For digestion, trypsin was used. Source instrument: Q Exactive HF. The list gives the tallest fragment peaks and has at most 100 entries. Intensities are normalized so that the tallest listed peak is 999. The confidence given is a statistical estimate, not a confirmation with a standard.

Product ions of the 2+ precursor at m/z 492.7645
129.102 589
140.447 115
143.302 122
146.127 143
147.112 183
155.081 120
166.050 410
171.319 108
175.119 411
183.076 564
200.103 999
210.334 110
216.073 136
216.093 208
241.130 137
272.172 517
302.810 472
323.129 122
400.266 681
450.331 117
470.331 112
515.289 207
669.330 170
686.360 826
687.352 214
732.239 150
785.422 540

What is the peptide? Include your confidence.
AQVGNDKPR 99%

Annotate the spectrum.
175.119: y(1) | 272.172: y(2) | 400.266: y(3) | 515.289: y(4) | 686.360: y(6) | 785.422: y(7) | 200.103: b(2) | 669.330: y(6)-NH3 | 183.076: b(2)-NH3

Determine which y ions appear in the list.
y1, y2, y3, y4, y6 and y7.